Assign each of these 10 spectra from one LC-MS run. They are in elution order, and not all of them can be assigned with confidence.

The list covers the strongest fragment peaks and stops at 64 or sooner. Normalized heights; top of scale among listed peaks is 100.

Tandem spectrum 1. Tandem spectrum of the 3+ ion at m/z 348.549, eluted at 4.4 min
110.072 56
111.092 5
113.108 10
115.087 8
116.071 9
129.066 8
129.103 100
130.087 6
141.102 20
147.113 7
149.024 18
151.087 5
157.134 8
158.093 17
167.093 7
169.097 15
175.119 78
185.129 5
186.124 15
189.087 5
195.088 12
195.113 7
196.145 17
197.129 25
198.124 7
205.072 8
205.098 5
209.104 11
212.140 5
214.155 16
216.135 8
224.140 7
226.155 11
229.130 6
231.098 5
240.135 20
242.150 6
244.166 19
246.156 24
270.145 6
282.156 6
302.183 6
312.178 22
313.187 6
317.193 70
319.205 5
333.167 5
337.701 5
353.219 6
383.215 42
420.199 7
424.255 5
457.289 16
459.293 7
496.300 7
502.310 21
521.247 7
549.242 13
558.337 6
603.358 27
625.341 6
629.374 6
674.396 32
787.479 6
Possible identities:
  KQLATK[+57.0215]AAR (confidence 90%)
Monoisotopic mass: 1042.6247 Da
Intensity explained: 35%
Observed mass: 1042.625 Da
Annotation:
110.072 56 ?
111.092 5 ?
113.108 10 ?
115.087 8 ?
116.071 9 ?
129.066 8 ?
129.103 100 ?
130.087 6 ?
141.102 20 ?
147.113 7 ?
149.024 18 ?
151.087 5 ?
157.134 8 ?
158.093 17 y1-NH3
167.093 7 ?
169.097 15 ?
175.119 78 y1
185.129 5 ?
186.124 15 ?
189.087 5 ?
195.088 12 ?
195.113 7 ?
196.145 17 ?
197.129 25 ?
198.124 7 ?
205.072 8 ?
205.098 5 ?
209.104 11 ?
212.140 5 b4-H2O++
214.155 16 ?
216.135 8 ?
224.140 7 ?
226.155 11 ?
229.130 6 y2-NH3
231.098 5 ?
240.135 20 b2-NH3
242.150 6 ?
244.166 19 ?
246.156 24 y2
270.145 6 ?
282.156 6 ?
302.183 6 y5++
312.178 22 ?
313.187 6 int. QLA
317.193 70 y3
319.205 5 ?
333.167 5 ?
337.701 5 y6++
353.219 6 b3-NH3
383.215 42 ?
420.199 7 ?
424.255 5 b4-NH3
457.289 16 ?
459.293 7 ?
496.300 7 ?
502.310 21 y4
521.247 7 ?
549.242 13 ?
558.337 6 ?
603.358 27 y5
625.341 6 ?
629.374 6 ?
674.396 32 y6
787.479 6 y7

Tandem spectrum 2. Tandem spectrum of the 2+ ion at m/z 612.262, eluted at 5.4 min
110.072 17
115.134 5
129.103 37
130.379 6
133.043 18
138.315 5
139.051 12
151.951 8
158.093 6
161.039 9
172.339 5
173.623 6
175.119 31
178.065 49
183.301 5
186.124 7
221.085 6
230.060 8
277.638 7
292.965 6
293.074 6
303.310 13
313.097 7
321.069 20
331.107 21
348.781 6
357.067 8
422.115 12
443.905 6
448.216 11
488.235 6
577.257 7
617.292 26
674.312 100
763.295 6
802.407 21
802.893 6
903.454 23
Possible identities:
  C[+57.0215]C[+57.0215]TKPESE[+57.0215]R (confidence 70%)
Observed mass: 1222.509 Da
Annotation:
110.072 17 ?
115.134 5 ?
129.103 37 ?
130.379 6 ?
133.043 18 a1
138.315 5 ?
139.051 12 ?
151.951 8 ?
158.093 6 y1-NH3
161.039 9 ?
172.339 5 ?
173.623 6 ?
175.119 31 y1
178.065 49 ?
183.301 5 ?
186.124 7 ?
221.085 6 ?
230.060 8 ?
277.638 7 ?
292.965 6 ?
293.074 6 a2
303.310 13 ?
313.097 7 ?
321.069 20 b2
331.107 21 ?
348.781 6 ?
357.067 8 ?
422.115 12 b3
443.905 6 ?
448.216 11 y3
488.235 6 ?
577.257 7 y4
617.292 26 ?
674.312 100 y5
763.295 6 ?
802.407 21 y6
802.893 6 ?
903.454 23 y7

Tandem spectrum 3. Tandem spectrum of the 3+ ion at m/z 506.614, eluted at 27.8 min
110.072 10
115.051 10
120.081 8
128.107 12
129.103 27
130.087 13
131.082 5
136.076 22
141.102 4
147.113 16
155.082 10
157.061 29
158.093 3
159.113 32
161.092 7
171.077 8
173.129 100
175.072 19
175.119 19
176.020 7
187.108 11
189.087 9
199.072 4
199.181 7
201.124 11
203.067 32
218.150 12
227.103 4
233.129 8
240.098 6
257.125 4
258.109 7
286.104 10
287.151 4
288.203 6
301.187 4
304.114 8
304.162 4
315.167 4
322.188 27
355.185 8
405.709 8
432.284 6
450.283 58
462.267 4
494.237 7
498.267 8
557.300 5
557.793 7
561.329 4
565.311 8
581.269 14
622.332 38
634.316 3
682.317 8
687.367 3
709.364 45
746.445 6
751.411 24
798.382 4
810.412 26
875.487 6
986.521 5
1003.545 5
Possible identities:
  SISVQQEK[+57.0215]ETIAK (confidence 75%)
Observed mass: 1516.820 Da
Annotation:
110.072 10 ?
115.051 10 ?
120.081 8 ?
128.107 12 ?
129.103 27 y1-H2O
130.087 13 y1-NH3
131.082 5 ?
136.076 22 ?
141.102 4 ?
147.113 16 y1
155.082 10 ?
157.061 29 ?
158.093 3 ?
159.113 32 ?
161.092 7 ?
171.077 8 ?
173.129 100 a2
175.072 19 ?
175.119 19 ?
176.020 7 ?
187.108 11 ?
189.087 9 ?
199.072 4 ?
199.181 7 ?
201.124 11 b2
203.067 32 ?
218.150 12 y2
227.103 4 ?
233.129 8 ?
240.098 6 ?
257.125 4 ?
258.109 7 ?
286.104 10 ?
287.151 4 ?
288.203 6 ?
301.187 4 ?
304.114 8 ?
304.162 4 ?
315.167 4 int. SVQ
322.188 27 ?
355.185 8 ?
405.709 8 ?
432.284 6 y4
450.283 58 ?
462.267 4 ?
494.237 7 ?
498.267 8 ?
557.300 5 y9-H2O++
557.793 7 y9-NH3++
561.329 4 y5
565.311 8 ?
581.269 14 ?
622.332 38 ?
634.316 3 ?
682.317 8 ?
687.367 3 ?
709.364 45 ?
746.445 6 y6
751.411 24 ?
798.382 4 ?
810.412 26 ?
875.487 6 y7
986.521 5 y8-NH3
1003.545 5 y8

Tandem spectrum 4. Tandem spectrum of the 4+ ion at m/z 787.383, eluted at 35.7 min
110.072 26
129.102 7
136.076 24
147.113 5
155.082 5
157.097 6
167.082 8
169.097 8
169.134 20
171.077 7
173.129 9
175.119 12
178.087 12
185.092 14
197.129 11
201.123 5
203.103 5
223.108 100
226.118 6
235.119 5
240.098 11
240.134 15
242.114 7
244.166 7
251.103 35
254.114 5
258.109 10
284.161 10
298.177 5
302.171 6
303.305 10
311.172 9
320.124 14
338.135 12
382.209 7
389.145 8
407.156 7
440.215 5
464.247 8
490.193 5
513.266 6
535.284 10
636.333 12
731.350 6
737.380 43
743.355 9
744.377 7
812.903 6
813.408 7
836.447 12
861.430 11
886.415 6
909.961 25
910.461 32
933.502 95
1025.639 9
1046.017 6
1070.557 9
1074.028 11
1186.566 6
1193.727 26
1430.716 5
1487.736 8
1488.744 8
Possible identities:
  SYSSTSLTTAGPSSPPHGGTTTHPVTTASTTR at M+1 (confidence 99%)
Monoisotopic mass: 3144.4960 Da
Intensity explained: 76%
Protein's organism: Mus musculus
Observed mass: 3145.503 Da (M+1 peak)
Annotation:
110.072 26 Imm-H
129.102 7 ?
136.076 24 Imm-Y
147.113 5 ?
155.082 5 int. GP
157.097 6 int. PS-CO
167.082 8 int. PS-H2O
169.097 8 ?
169.134 20 int. PV-CO
171.077 7 ?
173.129 9 int. SL-CO
175.119 12 y1
178.087 12 ?
185.092 14 int. PS
197.129 11 int. PV
201.123 5 int. SL
203.103 5 int. TT
223.108 100 a2
226.118 6 int. AGP
235.119 5 int. PH
240.098 11 ?
240.134 15 ?
242.114 7 int. GPS
244.166 7 ?
251.103 35 b2
254.114 5 ?
258.109 10 ?
284.161 10 int. TSL-H2O
298.177 5 int. PVT
302.171 6 int. TSL
303.305 10 ?
311.172 9 ?
320.124 14 b3-H2O
338.135 12 b3
382.209 7 ?
389.145 8 ?
407.156 7 b4-H2O
440.215 5 ?
464.247 8 y4
490.193 5 ?
513.266 6 ?
535.284 10 y5
636.333 12 y6
731.350 6 ?
737.380 43 y7
743.355 9 ?
744.377 7 y15++
812.903 6 y16++
813.408 7 y16++ iso1
836.447 12 y8
861.430 11 y17++
886.415 6 ?
909.961 25 y18++
910.461 32 y18++ iso1
933.502 95 y9
1025.639 9 ?
1046.017 6 ?
1070.557 9 y10
1074.028 11 y22++
1186.566 6 ?
1193.727 26 ?
1430.716 5 y14
1487.736 8 y15
1488.744 8 y15 iso1

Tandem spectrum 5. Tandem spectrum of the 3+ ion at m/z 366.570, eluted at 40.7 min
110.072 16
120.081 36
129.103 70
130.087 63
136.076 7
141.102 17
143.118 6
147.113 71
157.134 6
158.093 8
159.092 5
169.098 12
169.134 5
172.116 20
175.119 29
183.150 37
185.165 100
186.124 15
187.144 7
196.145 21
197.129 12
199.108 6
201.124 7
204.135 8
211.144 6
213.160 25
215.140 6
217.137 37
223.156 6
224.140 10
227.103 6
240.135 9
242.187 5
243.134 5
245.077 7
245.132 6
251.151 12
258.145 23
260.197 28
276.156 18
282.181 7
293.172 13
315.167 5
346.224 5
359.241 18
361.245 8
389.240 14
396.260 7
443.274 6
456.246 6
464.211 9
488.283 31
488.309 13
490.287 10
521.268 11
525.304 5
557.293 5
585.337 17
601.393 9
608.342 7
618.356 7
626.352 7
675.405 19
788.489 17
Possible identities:
  LVPLK[+57.0215]ETIK (confidence 75%)
Observed mass: 1096.688 Da
Annotation:
110.072 16 ?
120.081 36 ?
129.103 70 y1-H2O
130.087 63 y1-NH3
136.076 7 ?
141.102 17 ?
143.118 6 ?
147.113 71 y1
157.134 6 ?
158.093 8 ?
159.092 5 ?
169.098 12 ?
169.134 5 ?
172.116 20 ?
175.119 29 ?
183.150 37 ?
185.165 100 a2
186.124 15 ?
187.144 7 ?
196.145 21 ?
197.129 12 ?
199.108 6 ?
201.124 7 ?
204.135 8 ?
211.144 6 ?
213.160 25 b2
215.140 6 ?
217.137 37 ?
223.156 6 ?
224.140 10 ?
227.103 6 ?
240.135 9 ?
242.187 5 y2-H2O
243.134 5 ?
245.077 7 ?
245.132 6 ?
251.151 12 ?
258.145 23 ?
260.197 28 y2
276.156 18 ?
282.181 7 ?
293.172 13 ?
315.167 5 ?
346.224 5 ?
359.241 18 ?
361.245 8 y3
389.240 14 ?
396.260 7 int. PLK[+57.0215]
443.274 6 y7++
456.246 6 ?
464.211 9 ?
488.283 31 ?
488.309 13 ?
490.287 10 y4
521.268 11 ?
525.304 5 int. PLK[+57.0215]E
557.293 5 ?
585.337 17 ?
601.393 9 ?
608.342 7 ?
618.356 7 ?
626.352 7 int. PLK[+57.0215]ET
675.405 19 y5
788.489 17 y6

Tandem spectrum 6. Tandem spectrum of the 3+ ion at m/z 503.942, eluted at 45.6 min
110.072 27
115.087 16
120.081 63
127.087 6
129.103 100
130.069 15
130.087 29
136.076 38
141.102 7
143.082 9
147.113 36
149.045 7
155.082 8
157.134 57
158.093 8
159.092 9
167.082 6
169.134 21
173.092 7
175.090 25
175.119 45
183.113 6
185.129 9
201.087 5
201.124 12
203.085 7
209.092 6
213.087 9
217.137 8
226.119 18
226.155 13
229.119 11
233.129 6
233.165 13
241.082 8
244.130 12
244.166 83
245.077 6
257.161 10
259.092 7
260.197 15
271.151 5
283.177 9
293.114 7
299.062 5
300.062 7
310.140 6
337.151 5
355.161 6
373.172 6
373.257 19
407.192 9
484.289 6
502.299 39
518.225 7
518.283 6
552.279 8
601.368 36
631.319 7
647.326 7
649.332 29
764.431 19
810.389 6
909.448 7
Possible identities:
  KPPPD[+57.0215]GPYVEVVR (confidence 50%)
  K[+57.0215]PPPDGPYVEVVR (confidence 15%)
  [+57.0215]-KPPPDGPYVEVVR (confidence 5%)
The site of the modification is ambiguous.
Observed mass: 1508.804 Da
Annotation for the first candidate:
110.072 27 ?
115.087 16 ?
120.081 63 ?
127.087 6 ?
129.103 100 ?
130.069 15 ?
130.087 29 ?
136.076 38 Imm-Y
141.102 7 ?
143.082 9 ?
147.113 36 ?
149.045 7 ?
155.082 8 ?
157.134 57 ?
158.093 8 y1-NH3
159.092 9 ?
167.082 6 ?
169.134 21 ?
173.092 7 ?
175.090 25 ?
175.119 45 y1
183.113 6 ?
185.129 9 ?
201.087 5 ?
201.124 12 ?
203.085 7 ?
209.092 6 ?
213.087 9 ?
217.137 8 ?
226.119 18 ?
226.155 13 b2
229.119 11 ?
233.129 6 ?
233.165 13 ?
241.082 8 ?
244.130 12 ?
244.166 83 ?
245.077 6 ?
257.161 10 y2-NH3
259.092 7 ?
260.197 15 ?
271.151 5 ?
283.177 9 ?
293.114 7 ?
299.062 5 ?
300.062 7 ?
310.140 6 ?
337.151 5 ?
355.161 6 ?
373.172 6 ?
373.257 19 y3
407.192 9 ?
484.289 6 y4-H2O
502.299 39 y4
518.225 7 ?
518.283 6 ?
552.279 8 ?
601.368 36 y5
631.319 7 b6-H2O
647.326 7 ?
649.332 29 b6
764.431 19 y6
810.389 6 ?
909.448 7 b8

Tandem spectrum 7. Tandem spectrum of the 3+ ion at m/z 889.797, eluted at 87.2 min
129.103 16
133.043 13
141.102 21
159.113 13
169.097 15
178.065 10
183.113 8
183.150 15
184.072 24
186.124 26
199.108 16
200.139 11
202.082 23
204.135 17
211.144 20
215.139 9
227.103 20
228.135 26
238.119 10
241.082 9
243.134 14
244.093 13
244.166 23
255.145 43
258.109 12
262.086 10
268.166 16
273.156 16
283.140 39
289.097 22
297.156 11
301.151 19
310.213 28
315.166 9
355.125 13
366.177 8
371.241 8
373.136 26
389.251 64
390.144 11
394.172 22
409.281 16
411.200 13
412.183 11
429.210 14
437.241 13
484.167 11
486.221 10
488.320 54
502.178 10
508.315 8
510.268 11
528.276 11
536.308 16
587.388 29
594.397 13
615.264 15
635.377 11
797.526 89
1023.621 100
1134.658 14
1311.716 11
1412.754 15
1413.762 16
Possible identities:
  GGSVQVLEDQELTC[+57.0215]QPEPLVVK[+57.0215]GK (confidence 75%)
Observed mass: 2666.369 Da
Annotation:
129.103 16 y1-H2O
133.043 13 Imm-C(cam)
141.102 21 ?
159.113 13 ?
169.097 15 ?
178.065 10 ?
183.113 8 ?
183.150 15 int. PL-CO
184.072 24 b3-H2O
186.124 26 y2-H2O
199.108 16 int. PE-CO
200.139 11 int. VQ-CO
202.082 23 b3
204.135 17 y2
211.144 20 int. PL
215.139 9 int. LT
227.103 20 int. PE
228.135 26 int. VQ
238.119 10 ?
241.082 9 ?
243.134 14 int. LE
244.093 13 int. DQ
244.166 23 ?
255.145 43 ?
258.109 12 int. QE
262.086 10 int. TC[+57.0215]
268.166 16 ?
273.156 16 a4
283.140 39 b4-H2O
289.097 22 int. C[+57.0215]Q
297.156 11 int. SVQ-H2O
301.151 19 b4
310.213 28 int. PLV
315.166 9 int. SVQ
355.125 13 int. EDQ-H2O
366.177 8 ?
371.241 8 y3-H2O
373.136 26 int. EDQ
389.251 64 y3
390.144 11 int. TC[+57.0215]Q
394.172 22 ?
409.281 16 int. PLVV
411.200 13 b5-H2O
412.183 11 b5-NH3
429.210 14 b5
437.241 13 int. PEPL
484.167 11 ?
486.221 10 int. LEDQ
488.320 54 y4
502.178 10 int. EDQE
508.315 8 ?
510.268 11 b6-H2O
528.276 11 b6
536.308 16 int. PEPLV
587.388 29 y5
594.397 13 int. PLVVK[+57.0215]
615.264 15 ?
635.377 11 int. PEPLVV
797.526 89 y7
1023.621 100 y9
1134.658 14 y10-NH3
1311.716 11 y11
1412.754 15 y12
1413.762 16 y12 iso1

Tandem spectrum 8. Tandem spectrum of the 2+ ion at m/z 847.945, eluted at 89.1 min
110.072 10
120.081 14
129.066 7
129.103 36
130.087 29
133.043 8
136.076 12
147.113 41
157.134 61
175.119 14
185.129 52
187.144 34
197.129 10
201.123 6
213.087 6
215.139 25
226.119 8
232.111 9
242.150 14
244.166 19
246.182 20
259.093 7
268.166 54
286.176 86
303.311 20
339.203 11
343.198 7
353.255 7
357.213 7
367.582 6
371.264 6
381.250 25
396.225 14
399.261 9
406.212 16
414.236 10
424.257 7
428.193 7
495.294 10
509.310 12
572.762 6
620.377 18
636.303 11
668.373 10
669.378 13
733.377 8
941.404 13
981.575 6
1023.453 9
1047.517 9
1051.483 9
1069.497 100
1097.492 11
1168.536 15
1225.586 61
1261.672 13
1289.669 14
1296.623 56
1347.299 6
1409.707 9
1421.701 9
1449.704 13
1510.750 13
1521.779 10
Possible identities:
  AITIAGVPQSVTEC[+57.0215]VK + a sodium ion in place of a proton (+21.982 Da) (site open) (confidence 90%)
Protein's organism: Mus musculus
Observed mass: 1693.875 Da
Annotation:
110.072 10 ?
120.081 14 ?
129.066 7 int. AG
129.103 36 y1-H2O
130.087 29 y1-NH3
133.043 8 Imm-C(cam)
136.076 12 ?
147.113 41 y1
157.134 61 a2
175.119 14 ?
185.129 52 b2
187.144 34 int. IT-CO
197.129 10 int. VP
201.123 6 int. VT
213.087 6 ?
215.139 25 int. IT
226.119 8 int. PQ
232.111 9 ?
242.150 14 int. IAG
244.166 19 ?
246.182 20 y2
259.093 7 ?
268.166 54 b3-H2O
286.176 86 b3
303.311 20 ?
339.203 11 ?
343.198 7 int. TIAG
353.255 7 ?
357.213 7 ?
367.582 6 ?
371.264 6 a4
381.250 25 b4-H2O
396.225 14 ?
399.261 9 b4
406.212 16 y3
414.236 10 ?
424.257 7 ?
428.193 7 ?
495.294 10 ?
509.310 12 b6-H2O
572.762 6 ?
620.377 18 ?
636.303 11 ?
668.373 10 ?
669.378 13 ?
733.377 8 ?
941.404 13 ?
981.575 6 ?
1023.453 9 ?
1047.517 9 ?
1051.483 9 y9-H2O
1069.497 100 y9
1097.492 11 ?
1168.536 15 ?
1225.586 61 y11
1261.672 13 a13
1289.669 14 b13
1296.623 56 y12
1347.299 6 ?
1409.707 9 y13
1421.701 9 a14
1449.704 13 b14
1510.750 13 y14
1521.779 10 ?

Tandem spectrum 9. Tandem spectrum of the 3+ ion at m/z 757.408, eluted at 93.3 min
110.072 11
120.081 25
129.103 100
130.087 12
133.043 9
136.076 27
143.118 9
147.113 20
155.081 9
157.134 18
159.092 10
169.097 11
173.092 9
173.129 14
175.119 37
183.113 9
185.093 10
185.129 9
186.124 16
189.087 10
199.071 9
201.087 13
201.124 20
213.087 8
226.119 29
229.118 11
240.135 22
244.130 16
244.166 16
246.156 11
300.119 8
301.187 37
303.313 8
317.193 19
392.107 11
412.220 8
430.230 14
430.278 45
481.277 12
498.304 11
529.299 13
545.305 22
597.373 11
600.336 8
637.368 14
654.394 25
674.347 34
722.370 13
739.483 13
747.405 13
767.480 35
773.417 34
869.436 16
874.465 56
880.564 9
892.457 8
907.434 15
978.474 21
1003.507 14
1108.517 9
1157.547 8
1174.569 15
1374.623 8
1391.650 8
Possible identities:
  AIAK[+57.0215]GVGIISEGNETVEDIAAR (confidence 55%)
  [+57.0215]-AIAKGVGIISEGNETVEDIAAR (confidence 20%)
The site of the modification is ambiguous.
Observed mass: 2269.202 Da
Annotation for the first candidate:
110.072 11 ?
120.081 25 ?
129.103 100 ?
130.087 12 ?
133.043 9 ?
136.076 27 ?
143.118 9 ?
147.113 20 ?
155.081 9 ?
157.134 18 a2
159.092 10 ?
169.097 11 ?
173.092 9 ?
173.129 14 ?
175.119 37 y1
183.113 9 ?
185.093 10 ?
185.129 9 b2
186.124 16 ?
189.087 10 ?
199.071 9 ?
201.087 13 ?
201.124 20 ?
213.087 8 ?
226.119 29 ?
229.118 11 ?
240.135 22 ?
244.130 16 ?
244.166 16 ?
246.156 11 y2
300.119 8 ?
301.187 37 ?
303.313 8 ?
317.193 19 y3
392.107 11 ?
412.220 8 ?
430.230 14 ?
430.278 45 y4
481.277 12 b5-NH3
498.304 11 b5
529.299 13 ?
545.305 22 y5
597.373 11 b6
600.336 8 ?
637.368 14 b7-NH3
654.394 25 b7
674.347 34 y6
722.370 13 ?
739.483 13 a8
747.405 13 ?
767.480 35 b8
773.417 34 y7
869.436 16 ?
874.465 56 y8
880.564 9 b9
892.457 8 ?
907.434 15 ?
978.474 21 ?
1003.507 14 y9
1108.517 9 ?
1157.547 8 y11-NH3
1174.569 15 y11
1374.623 8 ?
1391.650 8 ?

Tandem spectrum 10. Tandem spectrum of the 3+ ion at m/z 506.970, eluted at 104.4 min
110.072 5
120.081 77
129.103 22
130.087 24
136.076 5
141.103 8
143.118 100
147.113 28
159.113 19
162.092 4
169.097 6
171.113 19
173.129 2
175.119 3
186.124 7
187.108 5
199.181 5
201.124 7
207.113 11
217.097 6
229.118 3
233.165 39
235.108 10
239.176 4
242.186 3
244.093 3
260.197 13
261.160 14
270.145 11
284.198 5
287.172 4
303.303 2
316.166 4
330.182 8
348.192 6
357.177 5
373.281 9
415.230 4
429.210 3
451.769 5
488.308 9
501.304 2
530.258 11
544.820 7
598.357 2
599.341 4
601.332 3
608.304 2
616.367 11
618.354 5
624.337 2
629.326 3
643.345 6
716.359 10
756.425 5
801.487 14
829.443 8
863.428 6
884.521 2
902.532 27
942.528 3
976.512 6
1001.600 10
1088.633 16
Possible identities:
  GLLFSVTK[+57.0215]QDLLK (confidence 90%)
Monoisotopic mass: 1517.8817 Da
Intensity explained: 84%
Protein's organism: Mus musculus
Observed mass: 1517.888 Da
Annotation:
110.072 5 ?
120.081 77 Imm-F
129.103 22 y1-H2O
130.087 24 y1-NH3
136.076 5 ?
141.103 8 ?
143.118 100 a2
147.113 28 y1
159.113 19 int. SV-CO
162.092 4 ?
169.097 6 int. SV-H2O
171.113 19 b2
173.129 2 int. VT-CO
175.119 3 ?
186.124 7 ?
187.108 5 int. SV
199.181 5 ?
201.124 7 int. VT
207.113 11 int. FS-CO
217.097 6 int. FS-H2O
229.118 3 int. DL
233.165 39 int. LF-CO
235.108 10 int. FS
239.176 4 ?
242.186 3 y2-H2O
244.093 3 int. QD
260.197 13 y2
261.160 14 int. LF
270.145 11 ?
284.198 5 b3
287.172 4 int. TK[+57.0215]
303.303 2 ?
316.166 4 ?
330.182 8 int. LFS-H2O
348.192 6 int. LFS
357.177 5 int. QDL
373.281 9 y3
415.230 4 int. TK[+57.0215]Q
429.210 3 int. K[+57.0215]QD
451.769 5 y7++
488.308 9 y4
501.304 2 y8++
530.258 11 int. TK[+57.0215]QD
544.820 7 y9++
598.357 2 y5-H2O
599.341 4 y5-NH3
601.332 3 ?
608.304 2 ?
616.367 11 y5
618.354 5 y10++
624.337 2 ?
629.326 3 ?
643.345 6 ?
716.359 10 ?
756.425 5 ?
801.487 14 y6
829.443 8 ?
863.428 6 ?
884.521 2 y7-H2O
902.532 27 y7
942.528 3 ?
976.512 6 ?
1001.600 10 y8
1088.633 16 y9

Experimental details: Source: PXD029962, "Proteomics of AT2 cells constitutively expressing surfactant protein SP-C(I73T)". The sample was prepared from Mus musculus. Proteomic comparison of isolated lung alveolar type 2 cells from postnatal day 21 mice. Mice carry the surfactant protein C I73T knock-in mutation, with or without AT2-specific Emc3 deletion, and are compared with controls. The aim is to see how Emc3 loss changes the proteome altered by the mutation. Experimental condition: strain: C57BL/6J; material: isolated lung alveolar type 2 cells; genotype: wild type (WT/CreERT). Protease: trypsin. Tandem mass spectra were obtained on Q Exactive HF by means of HCD fragmentation.